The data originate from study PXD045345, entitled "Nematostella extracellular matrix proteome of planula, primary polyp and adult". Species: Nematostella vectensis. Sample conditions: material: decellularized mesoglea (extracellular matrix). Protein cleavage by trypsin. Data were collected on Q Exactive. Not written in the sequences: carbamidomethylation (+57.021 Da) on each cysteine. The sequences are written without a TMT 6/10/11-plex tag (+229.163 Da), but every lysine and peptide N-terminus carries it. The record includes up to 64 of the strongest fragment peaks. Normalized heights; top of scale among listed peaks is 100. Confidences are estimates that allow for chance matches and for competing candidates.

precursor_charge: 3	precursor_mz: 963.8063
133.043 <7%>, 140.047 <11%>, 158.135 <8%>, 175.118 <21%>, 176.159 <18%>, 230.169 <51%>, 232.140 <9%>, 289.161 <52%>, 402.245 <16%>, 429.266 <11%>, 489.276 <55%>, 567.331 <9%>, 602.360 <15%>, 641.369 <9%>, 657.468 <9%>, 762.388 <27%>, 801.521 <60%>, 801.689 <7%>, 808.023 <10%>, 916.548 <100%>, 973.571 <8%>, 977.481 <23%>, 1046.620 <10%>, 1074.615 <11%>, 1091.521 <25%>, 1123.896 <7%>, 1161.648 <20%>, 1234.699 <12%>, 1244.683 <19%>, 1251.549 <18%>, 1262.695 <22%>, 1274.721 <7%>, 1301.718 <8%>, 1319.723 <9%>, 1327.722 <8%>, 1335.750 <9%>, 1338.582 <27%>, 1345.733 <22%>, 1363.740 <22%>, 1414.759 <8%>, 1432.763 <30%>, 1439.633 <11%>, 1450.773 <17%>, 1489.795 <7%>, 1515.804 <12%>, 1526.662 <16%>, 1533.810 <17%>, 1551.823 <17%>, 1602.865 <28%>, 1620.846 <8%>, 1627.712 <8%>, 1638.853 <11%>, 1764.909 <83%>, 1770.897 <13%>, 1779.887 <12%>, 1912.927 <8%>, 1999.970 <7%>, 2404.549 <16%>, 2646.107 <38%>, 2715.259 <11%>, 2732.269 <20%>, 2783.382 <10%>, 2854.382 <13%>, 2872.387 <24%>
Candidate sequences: {"VKDDGTSTTSTSCNSQCISIGGR": "firm, 99%"}
Calculated mass: 2888.4010 Da
Error: -1.4 ppm
Explained intensity: 66%
Bond coverage: 20 of 22
Protein's organism: Nematostella vectensis
Precursor neutral mass: 2888.397 Da
Stretches of unproven order: V1-D3
Peak labels: 175.118: y1, 232.140: y2, 289.161: y3, 402.245: y4, 489.276: y5, 602.360: y6, 762.388: y7, 977.481: y9, 1091.521: y10, 1251.549: y11, 1338.582: y12, 1439.633: y13, 1526.662: y14, 1627.712: y15, 801.521: b3, 916.548: b4, 973.571: b5, 1074.615: b6, 1161.648: b7, 1262.695: b8, 1363.740: b9, 1450.773: b10, 1551.823: b11, 1638.853: b12, 1912.927: b14, 1999.970: b15, 1244.683: b8-18, 1345.733: b9-18, 1432.763: b10-18, 1533.810: b11-18, 1620.846: b12-18, 1046.620: a6, 1234.699: a8, 1335.750: a9, 133.043: imm. C(cam), 230.169: intact tag